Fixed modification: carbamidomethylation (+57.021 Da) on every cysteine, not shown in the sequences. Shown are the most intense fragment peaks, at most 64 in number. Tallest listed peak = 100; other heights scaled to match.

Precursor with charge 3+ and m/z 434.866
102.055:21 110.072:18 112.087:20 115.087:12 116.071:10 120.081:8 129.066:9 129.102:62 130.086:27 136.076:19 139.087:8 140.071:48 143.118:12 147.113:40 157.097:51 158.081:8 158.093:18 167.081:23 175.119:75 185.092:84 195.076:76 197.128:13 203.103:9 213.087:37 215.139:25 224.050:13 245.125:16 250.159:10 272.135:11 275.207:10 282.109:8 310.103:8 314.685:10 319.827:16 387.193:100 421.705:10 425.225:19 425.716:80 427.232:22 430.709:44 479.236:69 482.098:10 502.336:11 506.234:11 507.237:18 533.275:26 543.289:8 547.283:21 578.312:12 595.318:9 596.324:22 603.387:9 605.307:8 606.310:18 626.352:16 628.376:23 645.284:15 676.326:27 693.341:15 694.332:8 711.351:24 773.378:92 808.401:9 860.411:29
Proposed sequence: ETDPSPEERDK (99%)
Calculated monoisotopic mass: 1301.5735 Da; Bonds covered: 6 of 10; Protein: Band 4.1-like protein 1 (EPB41L1, Q9H4G0); Location: 866-876; Taxon: Homo sapiens; Observed mass: 1301.576 Da; Order taken from the database: E1-D3, E8-D10
What each peak is: 102.055 is a1, 112.087 is R-NH3 immonium, 129.102 is y1-H2O, 130.086 is y1-NH3, 147.113 is y1, 203.103 is a2, 213.087 is b2-H2O, 319.827 is y8+++, 387.193 is y6++, 421.705 is y7-H2O++, 430.709 is y7++, 479.236 is y8++, 547.283 is y4, 676.326 is y5, 773.378 is y6, 860.411 is y7

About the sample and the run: Origin (species): Homo sapiens. Recorded for this sample: material: cell line; strain: SKOV3IP1. enzyme=trypsin. The experiment used HCD for fragmentation.